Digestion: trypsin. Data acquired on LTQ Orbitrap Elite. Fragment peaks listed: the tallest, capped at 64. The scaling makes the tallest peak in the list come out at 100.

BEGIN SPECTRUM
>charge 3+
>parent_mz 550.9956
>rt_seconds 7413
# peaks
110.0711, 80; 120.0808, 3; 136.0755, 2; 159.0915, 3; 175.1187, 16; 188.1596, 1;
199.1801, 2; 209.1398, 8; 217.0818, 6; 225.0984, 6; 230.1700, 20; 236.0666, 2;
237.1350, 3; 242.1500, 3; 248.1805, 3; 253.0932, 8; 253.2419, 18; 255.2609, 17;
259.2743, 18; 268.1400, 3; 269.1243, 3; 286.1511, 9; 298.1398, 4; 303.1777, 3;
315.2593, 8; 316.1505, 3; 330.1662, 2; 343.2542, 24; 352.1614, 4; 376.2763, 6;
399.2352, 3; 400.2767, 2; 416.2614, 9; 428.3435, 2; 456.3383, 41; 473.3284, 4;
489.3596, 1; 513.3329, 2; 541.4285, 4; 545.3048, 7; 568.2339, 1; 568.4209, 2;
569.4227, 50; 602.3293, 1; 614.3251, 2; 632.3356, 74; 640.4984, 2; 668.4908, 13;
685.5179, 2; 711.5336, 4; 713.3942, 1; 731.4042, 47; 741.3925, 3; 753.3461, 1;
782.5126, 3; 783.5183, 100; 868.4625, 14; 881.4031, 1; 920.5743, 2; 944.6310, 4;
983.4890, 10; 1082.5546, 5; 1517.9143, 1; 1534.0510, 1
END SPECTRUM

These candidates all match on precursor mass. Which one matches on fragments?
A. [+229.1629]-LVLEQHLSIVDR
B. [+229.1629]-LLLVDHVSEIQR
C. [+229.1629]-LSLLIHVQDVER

[+229.1629]-LLLVDHVSEIQR, listed as B. b and y ions with a match: 2 for A, 15 for B and 2 for C.

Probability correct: 0.99
Annotated peaks: imm. H 110.0711; y1 175.1187; int. HV-CO 209.1398; int. SE 217.0818; int. DH-CO 225.0984; whole tag 230.1700; int. HV 237.1350; int. IQ 242.1500; int. DH 253.0932; y2-NH3 286.1511; int. VSE-H2O 298.1398; y2 303.1777; a1 315.2593; int. VSE 316.1505; int. SEI 330.1662; b1 343.2542; int. VDH 352.1614; y3-NH3 399.2352; y3 416.2614; a2 428.3435; b2 456.3383; a3 541.4285; y4 545.3048; b3 569.4227; y5-H2O 614.3251; y5 632.3356; a4 640.4984; b4 668.4908; y6-H2O 713.3942; y6 731.4042; b5 783.5183; y7 868.4625; b6 920.5743; y8 983.4890; y9 1082.5546